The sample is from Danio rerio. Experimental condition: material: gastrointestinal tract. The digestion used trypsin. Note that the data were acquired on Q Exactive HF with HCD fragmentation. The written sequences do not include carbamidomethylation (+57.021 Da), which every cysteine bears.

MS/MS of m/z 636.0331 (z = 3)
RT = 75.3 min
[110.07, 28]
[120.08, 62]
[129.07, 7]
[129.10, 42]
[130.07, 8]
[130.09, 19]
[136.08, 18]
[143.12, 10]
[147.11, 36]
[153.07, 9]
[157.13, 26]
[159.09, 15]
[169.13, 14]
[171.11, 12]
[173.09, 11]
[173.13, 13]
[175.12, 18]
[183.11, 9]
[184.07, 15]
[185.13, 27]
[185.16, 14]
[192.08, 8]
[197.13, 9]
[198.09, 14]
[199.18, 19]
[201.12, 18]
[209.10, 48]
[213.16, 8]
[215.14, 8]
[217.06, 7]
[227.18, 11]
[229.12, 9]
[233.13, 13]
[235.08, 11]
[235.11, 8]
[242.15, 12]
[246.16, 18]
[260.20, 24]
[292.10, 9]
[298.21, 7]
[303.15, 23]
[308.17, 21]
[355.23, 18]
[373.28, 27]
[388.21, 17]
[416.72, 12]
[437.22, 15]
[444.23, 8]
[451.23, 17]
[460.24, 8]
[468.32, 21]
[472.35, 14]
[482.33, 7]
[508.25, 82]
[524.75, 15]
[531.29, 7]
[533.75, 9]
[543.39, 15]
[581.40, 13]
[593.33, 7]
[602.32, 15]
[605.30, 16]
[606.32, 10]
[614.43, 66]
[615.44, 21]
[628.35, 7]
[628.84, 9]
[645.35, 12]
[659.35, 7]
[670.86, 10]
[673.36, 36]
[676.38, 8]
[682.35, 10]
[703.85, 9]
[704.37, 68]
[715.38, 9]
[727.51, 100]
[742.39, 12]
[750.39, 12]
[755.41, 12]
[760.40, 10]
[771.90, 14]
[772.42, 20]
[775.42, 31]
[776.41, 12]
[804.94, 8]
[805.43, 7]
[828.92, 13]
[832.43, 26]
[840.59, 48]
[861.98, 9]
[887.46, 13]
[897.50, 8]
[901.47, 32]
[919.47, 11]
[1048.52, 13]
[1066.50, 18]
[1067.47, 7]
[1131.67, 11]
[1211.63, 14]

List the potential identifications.
#1 AHVEAPVAGSM(+15.99)ILAAVLLK: almost certain, 99%

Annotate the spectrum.
147.11 (y1) | 260.20 (y2) | 373.28 (y3) | 472.35 (y4) | 543.39 (y5) | 614.43 (y6) | 727.51 (y7) | 840.59 (y8) | 1131.67 (y11) | 209.10 (b2) | 308.17 (b3) | 437.22 (b4) | 508.25 (b5) | 605.30 (b6) | 303.15 (b6 2+) | 704.37 (b7) | 775.42 (b8) | 388.21 (b8 2+) | 832.43 (b9) | 416.72 (b9 2+) | 919.47 (b10) | 1066.50 (b11) | 533.75 (b11 2+) | 682.35 (b14 2+) | 129.10 (y1-H2O) | 130.09 (y1-NH3) | 451.23 (b10-H2O 2+) | 524.75 (b11-H2O 2+) | 676.38 (a7) | 129.07 (int AG) | 143.12 (int VA-CO) | 157.13 (int LA-CO) | 169.13 (int PV-CO) | 171.11 (int VA) | 185.13 (int LA) | 185.16 (int VL-CO) | 197.13 (int PV) | 199.18 (int IL-CO) | 201.12 (int VE-CO) | 213.16 (int VL) | 217.06 (int SM(+15.99)-H2O) | 227.18 (int IL) | 229.12 (int VE) | 235.08 (int SM(+15.99)) | 242.15 (int AAV) | 292.10 (int GSM(+15.99)) | 298.21 (int ILA) | 355.23 (int LAAV) | 110.07 (immonium H)